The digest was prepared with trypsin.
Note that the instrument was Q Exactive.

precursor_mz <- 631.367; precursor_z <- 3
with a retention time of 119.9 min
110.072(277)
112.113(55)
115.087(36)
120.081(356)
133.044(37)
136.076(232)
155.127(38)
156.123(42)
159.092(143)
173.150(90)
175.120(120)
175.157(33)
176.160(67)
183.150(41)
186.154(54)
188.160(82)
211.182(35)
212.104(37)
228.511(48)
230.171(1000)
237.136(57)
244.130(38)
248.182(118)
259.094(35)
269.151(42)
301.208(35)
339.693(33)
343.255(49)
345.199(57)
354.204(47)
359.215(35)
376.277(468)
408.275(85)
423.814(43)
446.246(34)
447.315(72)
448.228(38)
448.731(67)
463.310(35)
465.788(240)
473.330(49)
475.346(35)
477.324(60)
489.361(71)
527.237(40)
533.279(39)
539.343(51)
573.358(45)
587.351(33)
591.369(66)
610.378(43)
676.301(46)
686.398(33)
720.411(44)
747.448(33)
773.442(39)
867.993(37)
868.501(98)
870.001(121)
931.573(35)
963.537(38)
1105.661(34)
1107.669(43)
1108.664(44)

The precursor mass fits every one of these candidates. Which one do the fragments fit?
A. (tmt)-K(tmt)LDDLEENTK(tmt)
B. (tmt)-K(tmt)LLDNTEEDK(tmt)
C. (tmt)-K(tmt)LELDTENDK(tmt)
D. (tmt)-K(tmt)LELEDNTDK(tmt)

The answer is A.

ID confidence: near certain, 98%
Assignments: 376.277 [y1 +K(tmt)] | 477.324 [y2 +T] | 591.369 [y3 +N] | 720.411 [y4 +E] | 408.275 [b3++ +(tmt)-K(tmt)LD] | 465.788 [b4++ +D] | 573.358 [y3-H2O] | 230.171 [tag ion]